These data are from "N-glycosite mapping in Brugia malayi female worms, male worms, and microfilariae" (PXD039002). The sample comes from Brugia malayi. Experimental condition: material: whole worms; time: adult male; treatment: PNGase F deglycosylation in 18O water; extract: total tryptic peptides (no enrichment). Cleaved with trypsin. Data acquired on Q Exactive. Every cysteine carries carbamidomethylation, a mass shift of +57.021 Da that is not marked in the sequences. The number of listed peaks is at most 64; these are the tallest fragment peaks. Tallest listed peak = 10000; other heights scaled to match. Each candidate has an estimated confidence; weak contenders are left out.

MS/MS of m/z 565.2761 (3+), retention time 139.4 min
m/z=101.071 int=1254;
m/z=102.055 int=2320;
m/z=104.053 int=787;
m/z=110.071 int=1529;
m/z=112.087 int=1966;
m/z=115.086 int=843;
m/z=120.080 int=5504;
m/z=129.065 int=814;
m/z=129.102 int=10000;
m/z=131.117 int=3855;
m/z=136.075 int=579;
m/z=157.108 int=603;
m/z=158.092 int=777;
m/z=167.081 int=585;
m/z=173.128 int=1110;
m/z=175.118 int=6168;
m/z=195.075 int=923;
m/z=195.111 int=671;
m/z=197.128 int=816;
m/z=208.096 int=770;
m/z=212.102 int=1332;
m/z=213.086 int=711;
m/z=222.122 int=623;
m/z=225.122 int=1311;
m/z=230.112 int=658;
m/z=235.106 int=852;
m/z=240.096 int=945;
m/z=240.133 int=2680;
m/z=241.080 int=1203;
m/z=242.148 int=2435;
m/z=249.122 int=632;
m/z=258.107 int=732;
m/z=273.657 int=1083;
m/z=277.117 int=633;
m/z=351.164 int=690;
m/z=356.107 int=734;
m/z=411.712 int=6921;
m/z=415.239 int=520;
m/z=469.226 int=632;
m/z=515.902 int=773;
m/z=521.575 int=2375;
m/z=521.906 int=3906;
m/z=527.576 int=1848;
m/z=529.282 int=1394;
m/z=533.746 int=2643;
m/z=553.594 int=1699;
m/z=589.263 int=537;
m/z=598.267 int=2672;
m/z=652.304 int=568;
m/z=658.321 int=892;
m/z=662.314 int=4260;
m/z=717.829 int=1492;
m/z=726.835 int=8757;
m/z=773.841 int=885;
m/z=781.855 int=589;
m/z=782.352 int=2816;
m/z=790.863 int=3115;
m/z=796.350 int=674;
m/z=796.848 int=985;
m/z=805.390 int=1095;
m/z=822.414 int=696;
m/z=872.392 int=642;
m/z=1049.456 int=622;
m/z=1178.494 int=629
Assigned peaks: y1 at 175.118 | y4(2+) at 273.657 | y6 at 822.414 | y6(2+) at 411.712 | y7(2+) at 469.226 | y8(2+) at 533.746 | y9(2+) at 598.267 | y10(2+) at 662.314 | y11(2+) at 726.835 | y12(2+) at 790.863 | y12(3+) at 527.576 | b2 at 242.148 | b7 at 872.392 | y1-18 at 157.108 | y1-17 at 158.092 | y3-17 at 415.239 | y4-17 at 529.282 | y5-17 at 658.321 | y6-17 at 805.390 | y8-17 at 1049.456 | y9-17 at 1178.494 | y9-18(2+) at 589.263 | y11-18(2+) at 717.829 | y12-18(2+) at 781.855 | y12-17(2+) at 782.352 | b2-17 at 225.122 | internal QE-28 at 230.112 | internal QE-18 at 240.096 | internal FE-28 at 249.122 | internal QE at 258.107 | internal FE at 277.117 | imm Q at 101.071 | imm E at 102.055 | imm R-17 at 112.087 | imm F at 120.080
Peptide call: IQEKEEDFENTRR - 99%
Molecular formula: C70H112N22O27
Error: -0.2 ppm
Intensity explained: 61%
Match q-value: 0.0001